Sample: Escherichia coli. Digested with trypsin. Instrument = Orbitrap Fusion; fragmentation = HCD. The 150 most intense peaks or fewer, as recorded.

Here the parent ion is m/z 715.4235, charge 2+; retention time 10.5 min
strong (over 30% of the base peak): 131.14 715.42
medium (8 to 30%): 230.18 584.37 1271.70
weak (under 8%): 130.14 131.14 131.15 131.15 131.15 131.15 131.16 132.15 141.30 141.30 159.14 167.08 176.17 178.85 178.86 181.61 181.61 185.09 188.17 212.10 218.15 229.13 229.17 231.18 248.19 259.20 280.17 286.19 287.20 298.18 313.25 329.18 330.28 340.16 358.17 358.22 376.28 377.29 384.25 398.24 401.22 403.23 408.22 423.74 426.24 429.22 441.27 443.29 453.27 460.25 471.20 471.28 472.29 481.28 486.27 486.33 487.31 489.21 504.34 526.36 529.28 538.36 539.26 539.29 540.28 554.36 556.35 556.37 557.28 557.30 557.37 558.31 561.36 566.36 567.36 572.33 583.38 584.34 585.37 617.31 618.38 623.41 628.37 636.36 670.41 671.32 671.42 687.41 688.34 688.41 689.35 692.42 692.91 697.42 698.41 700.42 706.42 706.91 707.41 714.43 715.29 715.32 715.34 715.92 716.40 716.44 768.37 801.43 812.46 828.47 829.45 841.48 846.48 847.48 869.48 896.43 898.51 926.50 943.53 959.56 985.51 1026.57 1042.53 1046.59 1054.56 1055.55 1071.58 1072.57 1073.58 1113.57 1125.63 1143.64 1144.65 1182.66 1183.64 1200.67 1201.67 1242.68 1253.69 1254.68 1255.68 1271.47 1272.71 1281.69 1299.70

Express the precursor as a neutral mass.
1428.832 Da, i.e. (m/z − 1.00728) × 2.

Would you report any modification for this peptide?
Yes - a TMT 6/10/11-plex tag on the N-terminus and a TMT 6/10/11-plex tag on K10.

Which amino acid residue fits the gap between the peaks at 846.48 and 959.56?
The gap comes to 113.08. The residue that fits is leucine or isoleucine (L/I), residue mass 113.08.

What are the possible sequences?
  [TMT6plex]-GPSIMPGGQK[TMT6plex] | secure

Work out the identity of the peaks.
715.42 -> precursor++; 131.14 -> reporter ion; 584.37 -> b4; 846.48 -> y6; 715.92 -> precursor++ isotope; 556.37 -> a4; 287.20 -> b1; 471.28 -> b3; 376.28 -> y1; 1143.64 -> y9; 618.38 -> y4; 561.36 -> y3; 259.20 -> a1; 706.42 -> precursor-H2O++; 1054.56 -> b9; 443.29 -> a3; 959.56 -> y7; 130.14 -> reporter ion; 504.34 -> y2; 926.50 -> b8; 706.91 -> precursor-NH3++; 566.36 -> b4-H2O; 358.22 -> y5++; 298.18 -> internal PSI; 869.48 -> b7; 131.15 -> reporter ion; 1046.59 -> y8; 1026.57 -> a9; 847.48 -> y6 isotope; 585.37 -> b4 isotope; 340.16 -> internal PGGQ; 131.15 -> reporter ion; 280.17 -> internal PSI-H2O; 131.15 -> reporter ion; 453.27 -> b3-H2O; 557.37 -> a4 isotope; 698.41 -> y5-NH3; 384.25 -> b2; 572.33 -> y9++; 1144.65 -> y9 isotope; 423.74 -> y6++; 131.14 -> reporter ion; 812.46 -> b6; 429.22 -> internal PSIM; 487.31 -> y2-NH3; 829.45 -> y6-NH3; 898.51 -> a8; 1125.63 -> y9-H2O; 472.29 -> b3 isotope; 486.33 -> y2-H2O; 377.29 -> y1 isotope; 707.41 -> precursor-NH3++ isotope; 212.10 -> internal PGG; 567.36 -> b4-H2O isotope; 841.48 -> a7

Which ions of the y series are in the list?
y1, y2, y3, y4, y5, y6, y7, y8 and y9.